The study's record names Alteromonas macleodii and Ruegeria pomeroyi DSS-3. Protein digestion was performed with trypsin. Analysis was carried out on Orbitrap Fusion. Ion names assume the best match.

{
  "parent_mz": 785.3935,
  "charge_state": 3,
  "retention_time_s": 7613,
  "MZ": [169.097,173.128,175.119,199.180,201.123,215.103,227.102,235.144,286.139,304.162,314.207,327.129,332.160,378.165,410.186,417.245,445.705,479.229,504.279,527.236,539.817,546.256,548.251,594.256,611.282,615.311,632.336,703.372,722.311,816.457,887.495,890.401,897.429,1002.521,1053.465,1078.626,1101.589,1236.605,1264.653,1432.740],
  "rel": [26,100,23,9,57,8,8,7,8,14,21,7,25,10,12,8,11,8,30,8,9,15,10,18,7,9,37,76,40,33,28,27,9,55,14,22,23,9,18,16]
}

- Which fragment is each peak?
  a2 173.13, y6 703.37, b2 201.12, y9 1002.52, PAYFDQ internal 722.31, y5 632.34, y7 816.46, y4 504.28, y8 887.50, PA internal 169.10, PAY internal 332.16, y1 175.12, y10 1101.59, PAYFD internal 594.26, y11 1264.65, y13 1432.74, PAYVD internal 546.26, y2 304.16, YVD internal 378.17, y5-NH3 615.31, y3 417.25, PAYF internal 479.23, VD internal 215.10, VDA internal 286.14

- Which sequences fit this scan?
    TVPAYFDQPAYVDALAQSIER [0.99]

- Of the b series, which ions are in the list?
  b2.